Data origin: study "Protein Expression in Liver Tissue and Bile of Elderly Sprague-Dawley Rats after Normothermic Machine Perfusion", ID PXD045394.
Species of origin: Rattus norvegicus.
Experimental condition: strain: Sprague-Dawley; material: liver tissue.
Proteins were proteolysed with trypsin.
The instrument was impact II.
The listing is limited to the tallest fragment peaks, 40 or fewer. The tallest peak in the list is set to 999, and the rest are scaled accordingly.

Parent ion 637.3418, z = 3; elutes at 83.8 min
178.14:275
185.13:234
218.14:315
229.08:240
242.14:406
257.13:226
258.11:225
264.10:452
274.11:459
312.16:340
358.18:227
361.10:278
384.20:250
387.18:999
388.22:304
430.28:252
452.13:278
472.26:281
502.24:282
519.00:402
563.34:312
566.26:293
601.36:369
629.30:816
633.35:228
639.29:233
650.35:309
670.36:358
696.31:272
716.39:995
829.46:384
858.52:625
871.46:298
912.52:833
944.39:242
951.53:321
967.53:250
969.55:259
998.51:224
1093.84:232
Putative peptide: TGDLLEIQQPVDLEALR
Estimated confidence: 90%
PTMs: none
Calculated monoisotopic mass: 1909.0157 Da
Mass error: -6.3 ppm
Backbone bonds with an ion: 6 of 16
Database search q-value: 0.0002
From protein: 5-oxoprolinase (Oplah, P97608)
Protein positions: 157-173
Species: Rattus norvegicus
Residues the ladder does not order: T1-D3, L5-E6, I7-Q9, P10-V11, L13-R17
Fragment ions: 387.18 is b4, 716.39 is y6, 912.52 is y8, 629.30 is b6, 274.11 is b3, 601.36 is y5, 998.51 is b9